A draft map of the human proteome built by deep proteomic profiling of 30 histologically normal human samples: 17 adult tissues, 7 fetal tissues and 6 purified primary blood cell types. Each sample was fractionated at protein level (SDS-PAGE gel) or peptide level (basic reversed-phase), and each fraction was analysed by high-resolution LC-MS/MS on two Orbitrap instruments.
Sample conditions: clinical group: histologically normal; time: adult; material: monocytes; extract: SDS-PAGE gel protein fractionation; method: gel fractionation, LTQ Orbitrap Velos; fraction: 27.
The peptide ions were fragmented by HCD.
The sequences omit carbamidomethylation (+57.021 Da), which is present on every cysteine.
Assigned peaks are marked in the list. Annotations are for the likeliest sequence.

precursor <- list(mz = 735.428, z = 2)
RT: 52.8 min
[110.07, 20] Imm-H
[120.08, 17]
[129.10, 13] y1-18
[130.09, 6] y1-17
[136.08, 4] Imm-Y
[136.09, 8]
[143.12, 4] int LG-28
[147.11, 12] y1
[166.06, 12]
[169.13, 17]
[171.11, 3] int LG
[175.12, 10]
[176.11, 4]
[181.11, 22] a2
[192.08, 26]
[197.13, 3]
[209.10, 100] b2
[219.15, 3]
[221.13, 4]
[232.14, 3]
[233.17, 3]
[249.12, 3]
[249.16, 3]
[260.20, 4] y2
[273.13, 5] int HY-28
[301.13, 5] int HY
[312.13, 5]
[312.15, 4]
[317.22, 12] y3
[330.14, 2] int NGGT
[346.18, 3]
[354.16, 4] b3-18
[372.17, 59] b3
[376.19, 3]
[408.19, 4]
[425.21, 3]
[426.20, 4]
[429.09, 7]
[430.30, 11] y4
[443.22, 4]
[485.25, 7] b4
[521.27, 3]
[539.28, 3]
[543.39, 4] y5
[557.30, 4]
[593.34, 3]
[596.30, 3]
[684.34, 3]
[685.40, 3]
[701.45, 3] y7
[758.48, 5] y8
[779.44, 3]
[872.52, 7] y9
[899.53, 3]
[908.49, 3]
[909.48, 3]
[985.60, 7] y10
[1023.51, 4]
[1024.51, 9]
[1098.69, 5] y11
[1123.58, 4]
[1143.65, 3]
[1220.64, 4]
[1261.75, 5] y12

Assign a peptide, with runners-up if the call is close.
AHYILNGGTLLGLK
Assignment confidence: 99%

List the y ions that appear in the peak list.
y1, y2, y3, y4, y5, y7, y8, y9, y10, y11 and y12.

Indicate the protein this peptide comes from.
Alpha-2-macroglobulin (A2M, P01023), residues 478 to 491.